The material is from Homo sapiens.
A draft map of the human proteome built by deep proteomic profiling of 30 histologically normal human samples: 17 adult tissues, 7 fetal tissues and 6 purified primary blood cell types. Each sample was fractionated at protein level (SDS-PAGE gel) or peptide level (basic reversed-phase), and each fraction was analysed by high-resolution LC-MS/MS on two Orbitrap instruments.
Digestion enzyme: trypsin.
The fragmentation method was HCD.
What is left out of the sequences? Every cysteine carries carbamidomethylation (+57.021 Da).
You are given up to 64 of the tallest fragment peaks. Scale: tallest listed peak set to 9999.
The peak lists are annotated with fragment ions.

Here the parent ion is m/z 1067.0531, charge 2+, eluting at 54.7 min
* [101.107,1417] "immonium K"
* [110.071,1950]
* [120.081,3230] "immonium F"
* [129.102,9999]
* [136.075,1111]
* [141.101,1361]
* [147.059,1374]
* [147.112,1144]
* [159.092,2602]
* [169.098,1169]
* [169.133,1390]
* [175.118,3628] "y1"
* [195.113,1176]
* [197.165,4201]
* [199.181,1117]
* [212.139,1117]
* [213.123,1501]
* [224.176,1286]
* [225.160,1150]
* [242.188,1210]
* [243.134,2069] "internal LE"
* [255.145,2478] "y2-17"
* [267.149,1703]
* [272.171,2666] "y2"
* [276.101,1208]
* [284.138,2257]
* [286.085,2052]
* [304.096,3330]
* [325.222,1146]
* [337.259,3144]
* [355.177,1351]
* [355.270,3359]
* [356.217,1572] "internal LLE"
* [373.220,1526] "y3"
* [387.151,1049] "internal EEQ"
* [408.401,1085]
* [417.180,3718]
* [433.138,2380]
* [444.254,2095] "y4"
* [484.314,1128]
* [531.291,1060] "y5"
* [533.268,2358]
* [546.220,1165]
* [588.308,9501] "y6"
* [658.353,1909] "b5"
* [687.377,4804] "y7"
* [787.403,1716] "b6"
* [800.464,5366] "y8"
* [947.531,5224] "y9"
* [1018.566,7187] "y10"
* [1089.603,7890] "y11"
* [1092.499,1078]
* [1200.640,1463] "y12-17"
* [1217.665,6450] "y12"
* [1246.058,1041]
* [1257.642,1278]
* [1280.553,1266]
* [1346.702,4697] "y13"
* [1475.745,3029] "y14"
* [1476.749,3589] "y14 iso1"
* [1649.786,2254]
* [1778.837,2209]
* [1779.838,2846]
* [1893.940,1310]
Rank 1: (carb)-KLLEMEEQAAFLVGSATPR [99%]
PTMs: carbamylation on the N-terminus
Monoisotopic mass: 2132.0936 Da
Mass error: -0.9 ppm
Bonds covered: 14 of 18
Taxon: Homo sapiens